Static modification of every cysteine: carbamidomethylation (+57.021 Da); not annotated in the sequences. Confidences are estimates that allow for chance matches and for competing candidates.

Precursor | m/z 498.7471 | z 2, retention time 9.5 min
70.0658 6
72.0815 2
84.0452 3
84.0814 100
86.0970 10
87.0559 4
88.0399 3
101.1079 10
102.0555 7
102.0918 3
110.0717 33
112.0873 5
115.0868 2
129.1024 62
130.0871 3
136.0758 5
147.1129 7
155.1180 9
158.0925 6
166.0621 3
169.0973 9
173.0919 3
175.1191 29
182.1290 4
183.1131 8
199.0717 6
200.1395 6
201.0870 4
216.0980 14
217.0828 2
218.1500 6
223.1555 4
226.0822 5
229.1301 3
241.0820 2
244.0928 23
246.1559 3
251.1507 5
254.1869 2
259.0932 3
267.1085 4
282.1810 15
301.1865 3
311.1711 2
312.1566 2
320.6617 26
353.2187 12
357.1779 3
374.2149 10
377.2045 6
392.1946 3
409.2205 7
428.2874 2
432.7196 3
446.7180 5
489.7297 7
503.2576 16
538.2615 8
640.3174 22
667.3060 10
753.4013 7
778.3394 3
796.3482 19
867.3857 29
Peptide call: NEIHEAQR
Certainty: 90%
Alternative assignments: -
Chemical formula: C40H65N15O15; Theoretical neutral mass: 995.4785 Da; Precursor mass error: +1.2 ppm; Matched intensity: 36%; Bonds covered: 5 of 7; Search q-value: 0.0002; From protein: Protein containing ALS2cr12 (ALS2CR12) signature (B0507.8, Q22882); Position in protein: 168-175; Organism: Caenorhabditis elegans; Residues the ladder does not order: N1-E2, A6-Q7
Peak identities: 84.0452 [Imm-E-H2O]; 86.0970 [Imm-L/I]; 87.0559 [a1]; 102.0555 [Imm-E]; 110.0717 [Imm-H]; 112.0873 [Imm-R-NH3]; 158.0925 [y1-NH3]; 175.1191 [y1]; 216.0980 [a2]; 226.0822 [b2-H2O]; 244.0928 [b2]; 320.6617 [y5++]; 357.1779 [b3]; 374.2149 [y3]; 377.2045 [y6++]; 432.7196 [y7-H2O++]; 503.2576 [y4]; 640.3174 [y5]; 753.4013 [y6]
Probable second peptide in the scan: KAEEEYAR [z=2] - 200.1395 [b2]; 246.1559 [y2]; 409.2205 [y3]; 538.2615 [y4]; 667.3060 [y5]; 796.3482 [y6]; 867.3857 [y7]

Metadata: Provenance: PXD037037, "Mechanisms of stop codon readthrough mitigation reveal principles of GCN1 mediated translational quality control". Species in the dataset: Caenorhabditis elegans and Homo sapiens. The digesting enzyme was trypsin. Instrument: Q Exactive HF, HCD.